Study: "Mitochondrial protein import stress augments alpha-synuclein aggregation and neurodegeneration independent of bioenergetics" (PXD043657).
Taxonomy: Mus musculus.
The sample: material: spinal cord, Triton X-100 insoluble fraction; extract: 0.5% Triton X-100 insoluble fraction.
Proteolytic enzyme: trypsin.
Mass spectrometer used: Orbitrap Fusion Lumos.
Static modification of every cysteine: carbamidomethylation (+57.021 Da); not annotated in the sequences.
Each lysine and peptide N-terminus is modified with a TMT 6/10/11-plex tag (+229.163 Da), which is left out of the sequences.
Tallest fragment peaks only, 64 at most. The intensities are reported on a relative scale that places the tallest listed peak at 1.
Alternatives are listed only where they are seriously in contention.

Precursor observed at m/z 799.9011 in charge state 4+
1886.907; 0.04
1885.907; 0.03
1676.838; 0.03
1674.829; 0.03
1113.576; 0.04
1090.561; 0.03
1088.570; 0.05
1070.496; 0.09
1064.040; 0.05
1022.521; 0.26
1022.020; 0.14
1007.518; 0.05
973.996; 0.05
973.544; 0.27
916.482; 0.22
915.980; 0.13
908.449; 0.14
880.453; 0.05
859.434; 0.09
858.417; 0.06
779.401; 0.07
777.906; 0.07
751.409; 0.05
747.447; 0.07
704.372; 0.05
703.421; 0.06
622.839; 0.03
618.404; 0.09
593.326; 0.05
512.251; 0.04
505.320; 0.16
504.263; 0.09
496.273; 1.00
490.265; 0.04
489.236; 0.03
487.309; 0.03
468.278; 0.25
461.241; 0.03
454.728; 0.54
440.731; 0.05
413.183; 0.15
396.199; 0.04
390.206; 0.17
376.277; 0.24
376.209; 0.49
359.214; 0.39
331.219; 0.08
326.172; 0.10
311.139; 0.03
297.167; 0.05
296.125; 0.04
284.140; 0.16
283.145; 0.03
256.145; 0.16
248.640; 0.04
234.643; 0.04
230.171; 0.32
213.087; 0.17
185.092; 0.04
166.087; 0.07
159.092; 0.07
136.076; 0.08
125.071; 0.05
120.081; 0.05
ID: EHPWEVM(+15.99)PDLYFYRDPEEIEK
ID confidence: confident
Next best: none
PTMs: oxidation on M7
Precursor error: +3.9 ppm
Protein match: Small ribosomal subunit protein uS2 (Rpsa, P14206)
Measured neutral mass: 3195.575 Da
Order taken from the database: P8-D9, P16-E17
Annotation: b2 (496.273); b5(2+) (454.728); b1 (359.214); intact tag (230.171); y6 (973.544); y14(2+) 13C (1022.521); a2 (468.278); y1 (376.277); y12(2+) 13C (916.482); b4(2+) (390.206); int. PD (213.087); int. PW-CO (256.145); int. PW (284.140); y2 (505.320); int. PWE (413.183); y14(2+) (1022.020); b5 (908.449); y12(2+) (915.980); int. PDL (326.172); b6(2+) (504.263); y11(2+) (859.434); y3 (618.404); a1 (331.219); immonium Y (136.076); b4 (779.401); y10(2+) (777.906); y4 (747.447); immonium W (159.092); y7 (1088.570); a5 (880.453); a4 (751.409); y9(2+) (704.372); b6 (1007.518); b3(2+) (297.167); b3 (593.326); immonium F (120.081); b2(2+) (248.640); int. PD-CO (185.092); int. PWEV (512.251); int. YF-CO (283.145); int. YF (311.139); b7-CH4SO (1090.561); y8(2+) (622.839); int. PDLY (489.236); y2-H2O (487.309)